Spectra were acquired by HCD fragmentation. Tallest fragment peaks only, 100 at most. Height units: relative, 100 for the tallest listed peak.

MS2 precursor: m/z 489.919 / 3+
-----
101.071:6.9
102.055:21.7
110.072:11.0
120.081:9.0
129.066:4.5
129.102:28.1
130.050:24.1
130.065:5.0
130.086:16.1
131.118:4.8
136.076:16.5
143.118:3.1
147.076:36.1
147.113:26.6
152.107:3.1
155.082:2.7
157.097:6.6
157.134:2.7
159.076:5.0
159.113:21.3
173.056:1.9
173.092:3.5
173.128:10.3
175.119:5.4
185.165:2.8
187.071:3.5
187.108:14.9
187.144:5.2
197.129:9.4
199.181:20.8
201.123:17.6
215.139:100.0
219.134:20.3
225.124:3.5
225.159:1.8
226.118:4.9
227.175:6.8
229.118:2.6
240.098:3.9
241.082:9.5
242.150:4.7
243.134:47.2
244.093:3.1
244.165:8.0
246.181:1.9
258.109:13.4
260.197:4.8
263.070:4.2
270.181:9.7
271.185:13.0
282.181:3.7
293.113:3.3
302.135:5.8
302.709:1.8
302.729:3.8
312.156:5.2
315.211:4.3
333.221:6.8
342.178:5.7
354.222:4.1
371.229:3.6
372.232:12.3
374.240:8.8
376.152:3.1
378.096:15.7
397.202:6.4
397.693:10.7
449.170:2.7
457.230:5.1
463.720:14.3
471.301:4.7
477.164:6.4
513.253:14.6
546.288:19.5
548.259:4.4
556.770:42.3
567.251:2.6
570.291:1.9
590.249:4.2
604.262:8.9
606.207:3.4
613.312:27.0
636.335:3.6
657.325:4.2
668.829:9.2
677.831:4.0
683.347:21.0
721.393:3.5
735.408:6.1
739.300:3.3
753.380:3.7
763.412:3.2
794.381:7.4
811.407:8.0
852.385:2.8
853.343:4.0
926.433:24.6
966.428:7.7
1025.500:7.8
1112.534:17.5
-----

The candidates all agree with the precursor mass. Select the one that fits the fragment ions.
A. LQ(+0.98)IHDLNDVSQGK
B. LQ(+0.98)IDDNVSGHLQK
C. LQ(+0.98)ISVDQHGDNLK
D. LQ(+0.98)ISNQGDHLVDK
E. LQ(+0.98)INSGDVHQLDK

C, namely LQ(+0.98)ISVDQHGDNLK.

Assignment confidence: 99%
Labelled peaks: 101.071 [Q immonium], 110.072 [H immonium], 129.102 [y1-H2O+], 130.086 [y1-NH3+], 147.113 [y1+], 159.113 [internal SV-CO], 173.056 [internal GD], 173.128 [internal IS-CO], 187.108 [internal SV], 201.123 [internal IS], 215.139 [a2+], 225.124 [b2-H2O+], 243.134 [b2+], 244.093 [internal DQ], 260.197 [y2+], 302.135 [internal SVD], 342.178 [y6++], 374.240 [y3+], 397.202 [y7-H2O++], 397.693 [y7-NH3++], 463.720 [y8++], 513.253 [y9++], 546.288 [y5+], 548.259 [y10-NH3++], 556.770 [y10++], 613.312 [y11++], 668.829 [y12-H2O++], 677.831 [y12++], 683.347 [y6+], 794.381 [y7-NH3+], 811.407 [y7+], 926.433 [y8+], 1025.500 [y9+], 1112.534 [y10+]